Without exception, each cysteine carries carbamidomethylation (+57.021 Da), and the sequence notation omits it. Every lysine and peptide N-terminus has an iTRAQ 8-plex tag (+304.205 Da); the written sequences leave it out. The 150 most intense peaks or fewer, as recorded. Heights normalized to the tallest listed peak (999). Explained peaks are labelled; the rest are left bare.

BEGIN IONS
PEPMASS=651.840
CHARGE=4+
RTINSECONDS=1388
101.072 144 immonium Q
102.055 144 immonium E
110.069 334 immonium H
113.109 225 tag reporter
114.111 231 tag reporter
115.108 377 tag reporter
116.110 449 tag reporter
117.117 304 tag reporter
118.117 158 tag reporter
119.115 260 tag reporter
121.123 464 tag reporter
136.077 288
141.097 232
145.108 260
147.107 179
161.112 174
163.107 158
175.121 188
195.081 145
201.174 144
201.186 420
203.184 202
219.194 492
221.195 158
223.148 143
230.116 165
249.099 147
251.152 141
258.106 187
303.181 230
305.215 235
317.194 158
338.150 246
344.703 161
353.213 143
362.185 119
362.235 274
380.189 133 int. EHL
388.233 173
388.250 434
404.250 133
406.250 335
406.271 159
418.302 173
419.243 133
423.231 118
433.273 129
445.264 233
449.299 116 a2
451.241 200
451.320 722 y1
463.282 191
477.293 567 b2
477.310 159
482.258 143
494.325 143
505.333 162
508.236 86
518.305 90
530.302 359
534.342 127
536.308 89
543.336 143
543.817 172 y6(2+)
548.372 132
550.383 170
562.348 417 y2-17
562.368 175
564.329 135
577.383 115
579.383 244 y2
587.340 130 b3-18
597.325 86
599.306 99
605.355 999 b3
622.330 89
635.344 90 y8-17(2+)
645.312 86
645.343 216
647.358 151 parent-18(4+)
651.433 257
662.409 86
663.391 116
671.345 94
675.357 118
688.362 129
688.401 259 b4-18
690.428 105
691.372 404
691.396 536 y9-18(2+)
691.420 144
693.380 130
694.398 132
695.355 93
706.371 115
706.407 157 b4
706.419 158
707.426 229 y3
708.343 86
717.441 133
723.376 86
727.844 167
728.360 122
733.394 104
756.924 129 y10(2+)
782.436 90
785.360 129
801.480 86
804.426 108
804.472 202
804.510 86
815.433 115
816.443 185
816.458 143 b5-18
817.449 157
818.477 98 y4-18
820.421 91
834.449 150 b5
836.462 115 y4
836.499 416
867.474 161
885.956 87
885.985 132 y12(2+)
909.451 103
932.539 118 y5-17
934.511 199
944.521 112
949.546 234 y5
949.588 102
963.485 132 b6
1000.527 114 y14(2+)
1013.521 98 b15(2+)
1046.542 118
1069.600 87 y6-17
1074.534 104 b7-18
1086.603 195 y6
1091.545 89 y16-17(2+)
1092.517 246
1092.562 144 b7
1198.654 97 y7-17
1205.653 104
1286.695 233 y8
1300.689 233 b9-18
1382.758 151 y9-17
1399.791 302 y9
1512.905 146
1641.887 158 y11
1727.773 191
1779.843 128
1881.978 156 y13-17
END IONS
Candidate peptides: {"TAQTQEELLAEHLEQQK": 0.99}
PTMs: only the fixed ones
Elemental formula: C98[13C]14H186N30[15N]2O38
Theoretical neutral mass: 2603.4016 Da
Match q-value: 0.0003
Measured neutral mass: 2603.331 Da
Order not shown by the fragments: T1-A2, A10-E11

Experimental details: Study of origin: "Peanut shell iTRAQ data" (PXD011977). Organism: Arachis hypogaea. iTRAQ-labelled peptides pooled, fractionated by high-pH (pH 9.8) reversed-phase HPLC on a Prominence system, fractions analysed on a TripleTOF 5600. Sample conditions: run type: fraction series; material: shell; extract: high-pH reversed-phase peptide fraction; itraq channels: mixed treatment conditions. enzyme=trypsin. The measurements were made on TripleTOF 5600.